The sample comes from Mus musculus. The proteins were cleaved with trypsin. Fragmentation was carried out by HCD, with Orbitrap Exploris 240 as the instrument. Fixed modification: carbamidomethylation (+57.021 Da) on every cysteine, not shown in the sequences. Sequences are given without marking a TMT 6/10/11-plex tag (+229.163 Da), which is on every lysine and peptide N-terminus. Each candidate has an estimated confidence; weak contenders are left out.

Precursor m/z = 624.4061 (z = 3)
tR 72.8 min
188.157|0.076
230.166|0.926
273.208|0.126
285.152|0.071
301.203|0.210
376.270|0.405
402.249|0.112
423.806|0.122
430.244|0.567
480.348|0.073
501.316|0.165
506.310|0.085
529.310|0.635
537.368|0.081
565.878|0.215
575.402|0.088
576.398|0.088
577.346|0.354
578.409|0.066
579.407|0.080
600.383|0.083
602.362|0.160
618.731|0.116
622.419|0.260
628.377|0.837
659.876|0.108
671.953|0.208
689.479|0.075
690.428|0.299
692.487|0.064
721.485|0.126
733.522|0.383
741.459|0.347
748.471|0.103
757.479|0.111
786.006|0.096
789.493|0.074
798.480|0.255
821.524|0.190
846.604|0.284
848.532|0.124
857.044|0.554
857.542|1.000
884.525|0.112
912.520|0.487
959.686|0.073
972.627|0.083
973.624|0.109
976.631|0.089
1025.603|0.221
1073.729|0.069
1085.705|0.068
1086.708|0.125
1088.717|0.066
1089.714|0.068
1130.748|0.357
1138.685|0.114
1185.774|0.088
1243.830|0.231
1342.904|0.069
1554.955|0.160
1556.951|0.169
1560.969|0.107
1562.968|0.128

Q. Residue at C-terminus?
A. Residue: lysine (K).

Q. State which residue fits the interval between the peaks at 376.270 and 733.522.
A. Taking the difference yields 357.252, in agreement with lysine (K) with a TMT 6/10/11-plex tag, residue mass 357.258.

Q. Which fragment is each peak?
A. 376.270 is y1+ +K; 733.522 is y2+ +K; 846.604 is y3+ +I; 423.806 is y3++; 959.686 is y4+ +I; 480.348 is y4++; 1073.729 is y5+ +N; 537.368 is y5++; 1130.748 is y6+ +G; 565.878 is y6++; 1243.830 is y7+ +L; 622.419 is y7++; 1342.904 is y8+ +V; 671.953 is y8++; 721.485 is y9++ +V; 786.006 is y10++ +E; 301.203 is b1+ +A; 430.244 is b2+ +E; 529.310 is b3+ +V; 628.377 is b4+ +V; 741.459 is b5+ +L; 798.480 is b6+ +G; 912.520 is b7+ +N; 1025.603 is b8+ +I; 1138.685 is b9+ +I; 748.471 is b10++ +K; 273.208 is a1+; 402.249 is a2+; 501.316 is a3+; 600.383 is a4+; 884.525 is a7+; 618.731 is parent-NH3+++; 285.152 is internal LGN; 230.166 is whole tag

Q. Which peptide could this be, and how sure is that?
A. AEVVLGNIIKK
Assignment confidence: confident, 99%
Probably co-isolated: YIAIVSTTVETKEPEK (4+), giving 506.310 is b2+; 577.346 is b3+; 602.362 is y3+; 690.428 is b4+; 789.493 is b5+